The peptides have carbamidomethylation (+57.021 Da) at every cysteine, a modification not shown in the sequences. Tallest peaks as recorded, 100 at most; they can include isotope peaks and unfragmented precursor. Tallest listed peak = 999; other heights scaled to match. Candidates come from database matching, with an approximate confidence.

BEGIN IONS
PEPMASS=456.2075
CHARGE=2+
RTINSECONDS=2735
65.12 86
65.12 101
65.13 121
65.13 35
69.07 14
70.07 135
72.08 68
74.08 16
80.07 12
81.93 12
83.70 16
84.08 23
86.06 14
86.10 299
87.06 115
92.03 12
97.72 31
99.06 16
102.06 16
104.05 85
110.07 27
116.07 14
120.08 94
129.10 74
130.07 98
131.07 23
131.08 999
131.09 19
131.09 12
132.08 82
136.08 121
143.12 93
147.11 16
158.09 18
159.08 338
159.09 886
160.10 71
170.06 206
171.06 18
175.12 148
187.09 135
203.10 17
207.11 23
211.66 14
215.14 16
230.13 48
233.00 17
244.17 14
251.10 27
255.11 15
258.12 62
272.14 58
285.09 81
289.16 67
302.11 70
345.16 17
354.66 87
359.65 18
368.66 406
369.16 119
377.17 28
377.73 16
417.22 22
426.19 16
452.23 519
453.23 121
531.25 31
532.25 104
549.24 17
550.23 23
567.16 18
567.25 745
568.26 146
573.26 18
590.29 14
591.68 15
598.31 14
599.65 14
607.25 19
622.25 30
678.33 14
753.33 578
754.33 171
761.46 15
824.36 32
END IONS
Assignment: SAWDYNR (confidence 0.99)
Mods: none
Monoisotopic mass: 910.3933 Da
Precursor mass error: +7.8 ppm
Explained intensity: 69%
Bonds covered: 6 of 6
Precursor neutral mass: 910.400 Da
Order taken from the database: none
Explained peaks:
87.06 imm N
131.08 a2
136.08 imm Y
158.09 y1-NH3
159.08 b2
159.09 imm W
160.10 imm W M+1
175.12 y1
230.13 internal AW-CO
258.12 internal AW
272.14 y2-NH3
289.16 y2
302.11 internal WD
345.16 b3
368.66 y5-NH3²⁺
369.16 y5-NH3²⁺ M+1
377.17 y5²⁺
452.23 y3
453.23 y3 M+1
549.24 y4-H2O
550.23 y4-NH3
567.25 y4
568.26 y4 M+1
753.33 y5
754.33 y5 M+1
824.36 y6

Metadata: Organism: Nematostella vectensis. Sample details: material: whole polyps (3 females pooled); strain: North Carolina population; treatment: control (20 °C, normal conditions). Cleavage enzyme: trypsin. Acquisition details: instrument Q Exactive, fragmentation HCD.